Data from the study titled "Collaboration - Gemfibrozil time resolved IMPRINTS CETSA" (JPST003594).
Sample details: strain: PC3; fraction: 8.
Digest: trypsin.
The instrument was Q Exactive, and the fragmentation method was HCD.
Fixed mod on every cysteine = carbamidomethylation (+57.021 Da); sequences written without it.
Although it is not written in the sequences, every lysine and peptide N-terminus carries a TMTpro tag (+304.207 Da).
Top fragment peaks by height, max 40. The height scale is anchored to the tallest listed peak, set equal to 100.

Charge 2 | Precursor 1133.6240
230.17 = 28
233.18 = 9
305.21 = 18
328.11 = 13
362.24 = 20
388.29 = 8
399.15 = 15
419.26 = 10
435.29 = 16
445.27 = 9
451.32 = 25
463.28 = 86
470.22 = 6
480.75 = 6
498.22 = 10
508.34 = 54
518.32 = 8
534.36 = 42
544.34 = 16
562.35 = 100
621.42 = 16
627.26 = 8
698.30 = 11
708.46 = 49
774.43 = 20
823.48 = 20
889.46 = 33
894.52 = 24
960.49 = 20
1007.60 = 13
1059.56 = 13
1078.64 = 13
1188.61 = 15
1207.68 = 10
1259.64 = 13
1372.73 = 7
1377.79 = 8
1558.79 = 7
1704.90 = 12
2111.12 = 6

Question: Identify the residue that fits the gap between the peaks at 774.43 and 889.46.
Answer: Gap: 115.03 | Match: aspartate (D) | Residue mass: 115.03

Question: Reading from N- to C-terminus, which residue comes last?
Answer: Residue: lysine (K).

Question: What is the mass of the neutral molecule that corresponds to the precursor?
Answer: The neutral mass is 2265.233 Da, from (m/z − 1.00728) × 2.

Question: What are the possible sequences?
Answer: GTVPDDAVEALADSLGK
Assignment confidence: firm, 99%

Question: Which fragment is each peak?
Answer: b3 = 562.35, b2 = 463.28, y2 = 508.34, y4 = 708.46, a3 = 534.36, b6 = 889.46, y1 = 451.32, y6 = 894.52, b7 = 960.49, y5 = 823.48, b1 = 362.24, b5 = 774.43, cleaved tag = 305.21, a2 = 435.29, b3-H2O = 544.34, y3 = 621.42, int. PDDA = 399.15, b9 = 1188.61, b10 = 1259.64, b8 = 1059.56, y8 = 1078.64, y7 = 1007.60, int. PDD = 328.11, y14 = 1704.90, int. PDDAV = 498.22, y9 = 1207.68, b2-H2O = 445.27, int. PDDAVE = 627.26, y11 = 1377.79, b11 = 1372.73, b13 = 1558.79